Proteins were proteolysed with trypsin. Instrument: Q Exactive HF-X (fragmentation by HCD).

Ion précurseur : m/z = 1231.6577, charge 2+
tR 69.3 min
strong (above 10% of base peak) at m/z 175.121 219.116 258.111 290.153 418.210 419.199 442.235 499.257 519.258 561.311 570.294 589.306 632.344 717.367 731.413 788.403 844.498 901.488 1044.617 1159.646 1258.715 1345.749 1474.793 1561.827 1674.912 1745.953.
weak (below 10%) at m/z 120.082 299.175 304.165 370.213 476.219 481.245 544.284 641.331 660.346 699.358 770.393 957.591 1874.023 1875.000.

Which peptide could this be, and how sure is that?
FAAEGLQALSESVDSLIVITNER
Confidence in the match: high, 99%
Not ruled out: n/a

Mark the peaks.
519.258 -> y4+, 632.344 -> y5+, 731.413 -> y6+, 1561.827 -> y14+, 1345.749 -> y12+, 1159.646 -> y10+, 844.498 -> y7+, 788.403 -> b8+, 1674.912 -> y15+, 1044.617 -> y9+, 1745.953 -> y16+, 1474.793 -> y13+, 418.210 -> y3+, 717.367 -> b7+, 589.306 -> b6+, 1258.715 -> y11+, 561.311 -> a6+, 901.488 -> b9+, 175.121 -> y1+, 219.116 -> b2+, 290.153 -> b3+, 419.199 -> b4+, 258.111 -> internal AEG, 770.393 -> b8-H2O+, 476.219 -> b5+, 957.591 -> y8+, 1874.023 -> y17+, 370.213 -> internal GLQA, 299.175 -> internal GLQ, 699.358 -> b7-H2O+, 120.082 -> imm. F, 304.165 -> y2+

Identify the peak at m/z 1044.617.
mz=1044.617; ion=y9+; description=the last 9 residues (SLIVITNER), charge 1+

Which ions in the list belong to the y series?
y1, y2, y3, y4, y5, y6, y7, y8, y9, y10, y11, y12, y13, y14, y15, y16 and y17.